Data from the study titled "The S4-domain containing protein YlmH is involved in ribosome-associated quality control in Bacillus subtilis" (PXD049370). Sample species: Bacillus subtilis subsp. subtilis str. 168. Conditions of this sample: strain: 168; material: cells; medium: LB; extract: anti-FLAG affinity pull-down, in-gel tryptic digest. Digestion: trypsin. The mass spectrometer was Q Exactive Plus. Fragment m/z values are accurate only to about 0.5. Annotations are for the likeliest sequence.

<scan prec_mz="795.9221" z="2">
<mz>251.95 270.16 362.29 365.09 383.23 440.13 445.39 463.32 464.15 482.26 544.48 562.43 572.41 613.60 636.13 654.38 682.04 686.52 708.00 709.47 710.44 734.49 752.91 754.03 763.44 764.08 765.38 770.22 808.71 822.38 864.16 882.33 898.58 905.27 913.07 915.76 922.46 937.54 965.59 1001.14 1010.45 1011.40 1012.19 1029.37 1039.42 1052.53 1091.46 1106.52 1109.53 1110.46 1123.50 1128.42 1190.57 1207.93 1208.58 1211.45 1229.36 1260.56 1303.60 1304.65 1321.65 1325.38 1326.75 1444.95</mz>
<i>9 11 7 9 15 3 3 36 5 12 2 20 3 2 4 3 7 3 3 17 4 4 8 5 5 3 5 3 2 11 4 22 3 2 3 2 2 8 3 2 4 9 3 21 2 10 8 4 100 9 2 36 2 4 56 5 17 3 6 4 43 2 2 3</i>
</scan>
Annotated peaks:
- y(3), 362.29
- y(4), 463.32
- y(5), 562.43
- y(6), 709.47
- y(7), 822.38
- y(8), 937.54
- y(9), 1052.53
- y(10), 1109.53
- y(11), 1208.58
- y(12), 1321.65
- b(2), 270.16
- b(3), 383.23
- b(4), 482.26
- b(6), 654.38
- b(8), 882.33
- b(9), 1029.37
- b(10), 1128.42
- b(11), 1229.36
- y(10)-H2O, 1091.46
- y(11)-H2O, 1190.57
- y(12)-H2O, 1303.60
- b(2)-H2O, 251.95
- b(3)-H2O, 365.09
- b(9)-H2O, 1011.40
- b(12)-NH3, 1326.75
- y(6)+i, 710.44
Potential peptides: {"(ac)-VQLVGDDLFVTNTK": 0.80}